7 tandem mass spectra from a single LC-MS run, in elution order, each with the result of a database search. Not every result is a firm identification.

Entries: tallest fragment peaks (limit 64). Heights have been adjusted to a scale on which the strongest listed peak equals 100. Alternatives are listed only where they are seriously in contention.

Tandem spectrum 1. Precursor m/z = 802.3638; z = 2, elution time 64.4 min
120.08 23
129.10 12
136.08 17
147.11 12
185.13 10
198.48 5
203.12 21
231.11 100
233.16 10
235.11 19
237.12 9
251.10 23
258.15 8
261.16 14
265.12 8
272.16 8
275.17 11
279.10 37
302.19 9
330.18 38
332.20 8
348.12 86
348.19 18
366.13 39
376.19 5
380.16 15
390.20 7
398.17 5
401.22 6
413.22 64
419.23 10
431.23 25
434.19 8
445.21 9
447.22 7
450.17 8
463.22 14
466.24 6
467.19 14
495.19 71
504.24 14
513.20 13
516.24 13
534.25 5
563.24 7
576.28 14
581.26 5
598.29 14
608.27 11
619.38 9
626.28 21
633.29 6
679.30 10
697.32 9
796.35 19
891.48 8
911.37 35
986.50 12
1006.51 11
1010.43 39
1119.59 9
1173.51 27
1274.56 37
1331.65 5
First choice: [Delta:H(2)C(2)]-FGVTYVDYENDQK (highly likely)
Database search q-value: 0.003; Neutral mass: 1602.713 Da; Order not fixed by the main ion series: F1-G2
Interpreted peaks:
120.08 23 immonium F
129.10 12 y1-H2O
136.08 17 immonium Y
147.11 12 y1
185.13 10 ?
198.48 5 ?
203.12 21 a2
231.11 100 b2
233.16 10 ?
235.11 19 ?
237.12 9 int TY-CO
251.10 23 int DY-CO
258.15 8 y2-NH3
261.16 14 ?
265.12 8 int TY
272.16 8 ?
275.17 11 y2
279.10 37 int DY
302.19 9 a3
330.18 38 b3
332.20 8 ?
348.12 86 ?
348.19 18 ?
366.13 39 ?
376.19 5 ?
380.16 15 ?
390.20 7 y3
398.17 5 ?
401.22 6 ?
413.22 64 b4-H2O
419.23 10 ?
431.23 25 b4
434.19 8 ?
445.21 9 ?
447.22 7 ?
450.17 8 ?
463.22 14 ?
466.24 6 ?
467.19 14 ?
495.19 71 ?
504.24 14 y4
513.20 13 ?
516.24 13 ?
534.25 5 ?
563.24 7 ?
576.28 14 b5-H2O
581.26 5 ?
598.29 14 ?
608.27 11 ?
619.38 9 ?
626.28 21 ?
633.29 6 y5
679.30 10 ?
697.32 9 ?
796.35 19 y6
891.48 8 ?
911.37 35 y7
986.50 12 ?
1006.51 11 ?
1010.43 39 y8
1119.59 9 ?
1173.51 27 y9
1274.56 37 y10
1331.65 5 ?

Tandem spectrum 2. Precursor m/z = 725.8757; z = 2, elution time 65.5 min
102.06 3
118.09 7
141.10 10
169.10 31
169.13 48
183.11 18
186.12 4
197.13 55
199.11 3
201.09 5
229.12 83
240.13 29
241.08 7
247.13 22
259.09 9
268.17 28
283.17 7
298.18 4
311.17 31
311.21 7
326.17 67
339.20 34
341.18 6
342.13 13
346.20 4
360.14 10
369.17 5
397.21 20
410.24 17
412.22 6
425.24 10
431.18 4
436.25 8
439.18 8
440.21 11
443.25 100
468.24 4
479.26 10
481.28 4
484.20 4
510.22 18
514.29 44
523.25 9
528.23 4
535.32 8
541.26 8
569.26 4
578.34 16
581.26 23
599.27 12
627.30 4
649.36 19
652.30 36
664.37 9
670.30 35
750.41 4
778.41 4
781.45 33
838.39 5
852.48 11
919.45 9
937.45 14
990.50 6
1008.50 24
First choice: EETPAAAPAVAPVEV (almost certain)
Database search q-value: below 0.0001; Neutral mass: 1449.737 Da; Order not fixed by the main ion series: P4-A5, P8-A9
Interpreted peaks:
102.06 3 a1
118.09 7 y1
141.10 10 int PA-CO
169.10 31 int PA
169.13 48 int PV-CO
183.11 18 ?
186.12 4 ?
197.13 55 int PV
199.11 3 int TP
201.09 5 ?
229.12 83 y2-H2O
240.13 29 int PAA
241.08 7 b2-H2O
247.13 22 y2
259.09 9 b2
268.17 28 int PAV
283.17 7 ?
298.18 4 ?
311.17 31 int PAAA
311.21 7 ?
326.17 67 int PVE
339.20 34 int APAV
341.18 6 int TPAA
342.13 13 b3-H2O
346.20 4 y3
360.14 10 b3
369.17 5 ?
397.21 20 int APVE
410.24 17 ?
412.22 6 ?
425.24 10 y4-H2O
431.18 4 ?
436.25 8 int PAVAP
439.18 8 b4-H2O
440.21 11 ?
443.25 100 y4
468.24 4 ?
479.26 10 int PAAAPA
481.28 4 ?
484.20 4 ?
510.22 18 b5-H2O
514.29 44 y5
523.25 9 ?
528.23 4 b5
535.32 8 int PAVAPV
541.26 8 ?
569.26 4 ?
578.34 16 ?
581.26 23 b6-H2O
599.27 12 b6
627.30 4 ?
649.36 19 ?
652.30 36 b7-H2O
664.37 9 ?
670.30 35 b7
750.41 4 ?
778.41 4 ?
781.45 33 y8
838.39 5 b9
852.48 11 y9
919.45 9 b10-H2O
937.45 14 b10
990.50 6 b11-H2O
1008.50 24 b11

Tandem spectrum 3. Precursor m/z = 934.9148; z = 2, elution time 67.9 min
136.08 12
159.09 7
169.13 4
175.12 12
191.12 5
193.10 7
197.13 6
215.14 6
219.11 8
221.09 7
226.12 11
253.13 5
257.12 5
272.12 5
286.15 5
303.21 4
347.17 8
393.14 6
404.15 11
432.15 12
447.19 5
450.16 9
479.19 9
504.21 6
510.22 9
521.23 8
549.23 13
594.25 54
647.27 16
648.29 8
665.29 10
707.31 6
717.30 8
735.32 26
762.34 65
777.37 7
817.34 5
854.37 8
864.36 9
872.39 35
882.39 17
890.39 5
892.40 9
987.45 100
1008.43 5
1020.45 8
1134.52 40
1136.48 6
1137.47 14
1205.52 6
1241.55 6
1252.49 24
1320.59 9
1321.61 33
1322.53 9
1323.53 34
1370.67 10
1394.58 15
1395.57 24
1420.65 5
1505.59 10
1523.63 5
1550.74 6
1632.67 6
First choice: GYGGDVWFPQPAPEDHP (almost certain)
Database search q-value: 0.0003; Neutral mass: 1867.815 Da; Order not fixed by the main ion series: G1-Y2, G3-D5, P13-D15, H16-P17
Interpreted peaks:
136.08 12 immonium Y
159.09 7 immonium W
169.13 4 ?
175.12 12 ?
191.12 5 ?
193.10 7 a2
197.13 6 ?
215.14 6 ?
219.11 8 ?
221.09 7 b2
226.12 11 int PQ
253.13 5 y2
257.12 5 ?
272.12 5 int GDV
286.15 5 int VW
303.21 4 ?
347.17 8 ?
393.14 6 int YGGD
404.15 11 ?
432.15 12 b5-H2O
447.19 5 ?
450.16 9 b5
479.19 9 y4-H2O
504.21 6 ?
510.22 9 int PAPED
521.23 8 a6
549.23 13 b6
594.25 54 y5
647.27 16 y6-H2O
648.29 8 ?
665.29 10 y6
707.31 6 ?
717.30 8 b7-H2O
735.32 26 ?
762.34 65 y7
777.37 7 ?
817.34 5 ?
854.37 8 ?
864.36 9 b8-H2O
872.39 35 y8-H2O
882.39 17 b8
890.39 5 y8
892.40 9 ?
987.45 100 y9
1008.43 5 ?
1020.45 8 ?
1134.52 40 y10
1136.48 6 ?
1137.47 14 ?
1205.52 6 ?
1241.55 6 ?
1252.49 24 ?
1320.59 9 y11
1321.61 33 ?
1322.53 9 ?
1323.53 34 ?
1370.67 10 ?
1394.58 15 ?
1395.57 24 ?
1420.65 5 ?
1505.59 10 ?
1523.63 5 ?
1550.74 6 ?
1632.67 6 ?

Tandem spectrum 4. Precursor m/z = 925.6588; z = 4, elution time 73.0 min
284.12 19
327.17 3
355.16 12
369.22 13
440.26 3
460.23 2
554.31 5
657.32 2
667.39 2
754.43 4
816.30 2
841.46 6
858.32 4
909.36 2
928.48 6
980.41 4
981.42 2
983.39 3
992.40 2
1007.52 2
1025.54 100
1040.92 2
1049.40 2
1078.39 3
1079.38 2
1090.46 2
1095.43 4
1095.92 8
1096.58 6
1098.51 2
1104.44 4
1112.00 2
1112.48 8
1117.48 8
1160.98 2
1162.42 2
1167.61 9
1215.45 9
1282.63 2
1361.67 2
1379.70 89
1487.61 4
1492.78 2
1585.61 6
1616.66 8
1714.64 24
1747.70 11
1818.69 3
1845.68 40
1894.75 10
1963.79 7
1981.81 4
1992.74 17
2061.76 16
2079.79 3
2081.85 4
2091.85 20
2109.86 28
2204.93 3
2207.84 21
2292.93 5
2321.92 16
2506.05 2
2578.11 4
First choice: SRFS[Phospho]EEFDHPSADEMFSQIPDAAPSSSLNAPPR (about even) or S[Phospho]RFSEEFDHPSADEMFSQIPDAAPSSSLNAPPR (about even)
Too few site-determining ions to place the modification firmly.
Neutral mass: 3698.606 Da
Interpreted peaks for the leading candidate:
284.12 19 int PDA
327.17 3 int AAPS
355.16 12 int PDAA
369.22 13 y3
440.26 3 y4
460.23 2 b4-H3PO4
554.31 5 y5
657.32 2 ?
667.39 2 y6
754.43 4 y7
816.30 2 b6
841.46 6 y8
858.32 4 ?
909.36 2 ?
928.48 6 y9
980.41 4 b8-H3PO4
981.42 2 ?
983.39 3 ?
992.40 2 ?
1007.52 2 y10-H2O
1025.54 100 y10
1040.92 2 ?
1049.40 2 ?
1078.39 3 b8
1079.38 2 ?
1090.46 2 ?
1095.43 4 b18-H2O++
1095.92 8 b18-NH3++
1096.58 6 y11
1098.51 2 ?
1104.44 4 b18++
1112.00 2 b19-H3PO4++
1112.48 8 ?
1117.48 8 b9-H3PO4
1160.98 2 b19++
1162.42 2 ?
1167.61 9 y12
1215.45 9 b9
1282.63 2 y13
1361.67 2 y14-H2O
1379.70 89 y14
1487.61 4 b13-H3PO4
1492.78 2 y15
1585.61 6 b13
1616.66 8 b14-H3PO4
1714.64 24 b14
1747.70 11 b15-H3PO4
1818.69 3 ?
1845.68 40 b15
1894.75 10 b16-H3PO4
1963.79 7 ?
1981.81 4 b17-H3PO4
1992.74 17 b16
2061.76 16 b17-H2O
2079.79 3 b17
2081.85 4 ?
2091.85 20 ?
2109.86 28 b18-H3PO4
2204.93 3 ?
2207.84 21 b18
2292.93 5 ?
2321.92 16 ?
2506.05 2 b22-H3PO4
2578.11 4 ?

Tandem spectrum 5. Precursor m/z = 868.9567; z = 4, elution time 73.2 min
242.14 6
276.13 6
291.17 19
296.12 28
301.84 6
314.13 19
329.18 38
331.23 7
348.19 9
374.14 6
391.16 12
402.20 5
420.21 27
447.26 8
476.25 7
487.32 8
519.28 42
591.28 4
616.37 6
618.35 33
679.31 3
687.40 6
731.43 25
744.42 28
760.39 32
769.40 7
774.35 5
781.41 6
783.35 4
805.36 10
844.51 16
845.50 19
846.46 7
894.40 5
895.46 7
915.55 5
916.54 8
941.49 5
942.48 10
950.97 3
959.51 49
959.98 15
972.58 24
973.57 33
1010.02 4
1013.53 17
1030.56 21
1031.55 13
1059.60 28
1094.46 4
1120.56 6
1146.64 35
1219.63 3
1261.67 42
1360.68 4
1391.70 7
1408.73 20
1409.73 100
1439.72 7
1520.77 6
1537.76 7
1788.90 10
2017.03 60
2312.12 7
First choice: YAIVIDHGKVTYAELDEVPKSIANTGAEGVLAK isolated at M+1 (highly likely)
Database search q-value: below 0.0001; Neutral mass: 3471.798 Da (M+1 peak); Order not fixed by the main ion series: Y1-I3, I5-D16, E17-V18, P19-I22, N24-T25, G29-V30, L31-K33
Interpreted peaks:
242.14 6 ?
276.13 6 ?
291.17 19 ?
296.12 28 ?
301.84 6 ?
314.13 19 ?
329.18 38 ?
331.23 7 y3
348.19 9 b3
374.14 6 ?
391.16 12 ?
402.20 5 ?
420.21 27 ?
447.26 8 b4
476.25 7 ?
487.32 8 y5
519.28 42 ?
591.28 4 ?
616.37 6 y6
618.35 33 ?
679.31 3 ?
687.40 6 y7
731.43 25 ?
744.42 28 y8
760.39 32 ?
769.40 7 ?
774.35 5 ?
781.41 6 ?
783.35 4 ?
805.36 10 ?
844.51 16 ?
845.50 19 ?
846.46 7 ?
894.40 5 ?
895.46 7 ?
915.55 5 ?
916.54 8 ?
941.49 5 y10-H2O
942.48 10 y10-NH3
950.97 3 b17-NH3++
959.51 49 y10
959.98 15 ?
972.58 24 ?
973.57 33 ?
1010.02 4 ?
1013.53 17 y11-NH3
1030.56 21 y11
1031.55 13 ?
1059.60 28 ?
1094.46 4 ?
1120.56 6 ?
1146.64 35 ?
1219.63 3 ?
1261.67 42 ?
1360.68 4 ?
1391.70 7 ?
1408.73 20 ?
1409.73 100 ?
1439.72 7 ?
1520.77 6 ?
1537.76 7 ?
1788.90 10 b16
2017.03 60 b18
2312.12 7 ?

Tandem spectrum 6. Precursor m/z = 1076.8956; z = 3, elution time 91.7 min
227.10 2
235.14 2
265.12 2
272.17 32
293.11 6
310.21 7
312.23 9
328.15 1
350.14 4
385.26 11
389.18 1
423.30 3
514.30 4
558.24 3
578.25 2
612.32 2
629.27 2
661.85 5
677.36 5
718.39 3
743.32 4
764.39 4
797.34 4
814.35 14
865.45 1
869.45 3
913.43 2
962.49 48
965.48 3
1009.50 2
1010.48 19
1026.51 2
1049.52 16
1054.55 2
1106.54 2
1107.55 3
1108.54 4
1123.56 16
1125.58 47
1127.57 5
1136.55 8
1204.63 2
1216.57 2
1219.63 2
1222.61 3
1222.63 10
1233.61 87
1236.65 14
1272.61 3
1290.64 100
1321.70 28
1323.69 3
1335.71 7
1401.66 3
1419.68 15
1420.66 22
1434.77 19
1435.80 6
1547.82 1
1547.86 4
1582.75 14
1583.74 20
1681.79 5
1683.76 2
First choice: LVVPETTEANAPVLLVYEGPSSPTSYEIPR (almost certain)
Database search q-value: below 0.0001; Neutral mass: 3227.665 Da; Order not fixed by the main ion series: L1-V3, P4-E8, A9-N10, P29-R30
Interpreted peaks:
227.10 2 int PE
235.14 2 ?
265.12 2 int YE-CO
272.17 32 y2
293.11 6 int YE
310.21 7 int PVL
312.23 9 b3
328.15 1 int PET
350.14 4 int YEG
385.26 11 y3
389.18 1 ?
423.30 3 int PVLL
514.30 4 y4
558.24 3 int PETTE
578.25 2 int PTSYE
612.32 2 ?
629.27 2 int PETTEA
661.85 5 ?
677.36 5 y5
718.39 3 ?
743.32 4 ?
764.39 4 y6
797.34 4 ?
814.35 14 ?
865.45 1 y7
869.45 3 b8
913.43 2 ?
962.49 48 y8
965.48 3 ?
1009.50 2 ?
1010.48 19 ?
1026.51 2 ?
1049.52 16 y9
1054.55 2 b10
1106.54 2 ?
1107.55 3 ?
1108.54 4 b11-NH3
1123.56 16 ?
1125.58 47 b11
1127.57 5 ?
1136.55 8 y10
1204.63 2 b12-H2O
1216.57 2 y11-NH3
1219.63 2 ?
1222.61 3 ?
1222.63 10 b12
1233.61 87 y11
1236.65 14 ?
1272.61 3 y12-H2O
1290.64 100 y12
1321.70 28 b13
1323.69 3 ?
1335.71 7 ?
1401.66 3 y13-H2O
1419.68 15 y13
1420.66 22 ?
1434.77 19 b14
1435.80 6 ?
1547.82 1 ?
1547.86 4 b15
1582.75 14 y14
1583.74 20 y14 iso1
1681.79 5 y15
1683.76 2 ?

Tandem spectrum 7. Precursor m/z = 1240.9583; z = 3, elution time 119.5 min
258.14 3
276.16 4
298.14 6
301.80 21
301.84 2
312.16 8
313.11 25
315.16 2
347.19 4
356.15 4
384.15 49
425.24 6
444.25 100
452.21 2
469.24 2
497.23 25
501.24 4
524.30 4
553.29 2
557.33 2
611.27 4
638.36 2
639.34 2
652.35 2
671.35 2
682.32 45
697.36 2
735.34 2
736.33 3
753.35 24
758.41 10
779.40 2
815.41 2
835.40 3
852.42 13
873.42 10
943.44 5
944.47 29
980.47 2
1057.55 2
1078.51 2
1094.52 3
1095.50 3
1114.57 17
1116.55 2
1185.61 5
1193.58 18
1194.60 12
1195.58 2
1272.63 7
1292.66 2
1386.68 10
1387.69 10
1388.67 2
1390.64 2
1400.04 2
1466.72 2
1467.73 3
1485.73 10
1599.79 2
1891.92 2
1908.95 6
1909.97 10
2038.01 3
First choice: [Delta:H(2)C(2)]-DGNAINAAVQNVVDLYGAPDVLVNSAGIADSNIPAEK (highly likely)
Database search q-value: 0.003; Neutral mass: 3719.853 Da; Order not fixed by the main ion series: D1-N3, D14-Y16, G17-A18, D20-L22, S31-N32, E36-K37
Interpreted peaks:
258.14 3 y2-H2O
276.16 4 y2
298.14 6 int PAE
301.80 21 ?
301.84 2 ?
312.16 8 int PDV
313.11 25 b3
315.16 2 int SNI
347.19 4 y3
356.15 4 a4
384.15 49 b4
425.24 6 int PDVL
444.25 100 y4
452.21 2 ?
469.24 2 a5
497.23 25 b5
501.24 4 ?
524.30 4 ?
553.29 2 ?
557.33 2 y5
611.27 4 b6
638.36 2 ?
639.34 2 ?
652.35 2 ?
671.35 2 ?
682.32 45 b7
697.36 2 ?
735.34 2 b8-H2O
736.33 3 b8-NH3
753.35 24 b8
758.41 10 y7
779.40 2 ?
815.41 2 ?
835.40 3 b9-NH3
852.42 13 b9
873.42 10 y8
943.44 5 ?
944.47 29 y9
980.47 2 b10
1057.55 2 y10
1078.51 2 ?
1094.52 3 b11
1095.50 3 ?
1114.57 17 y11
1116.55 2 ?
1185.61 5 y12
1193.58 18 b12
1194.60 12 ?
1195.58 2 ?
1272.63 7 y13
1292.66 2 b13
1386.68 10 y14
1387.69 10 y14 iso1
1388.67 2 ?
1390.64 2 b14-NH3
1400.04 2 ?
1466.72 2 ?
1467.73 3 y15-H2O
1485.73 10 y15
1599.79 2 ?
1891.92 2 b19-NH3
1908.95 6 b19
1909.97 10 y19
2038.01 3 y21

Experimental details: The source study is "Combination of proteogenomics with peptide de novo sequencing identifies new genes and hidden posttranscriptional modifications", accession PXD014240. Taxon: Sordaria macrospora. Peptides were produced with trypsin as the protease.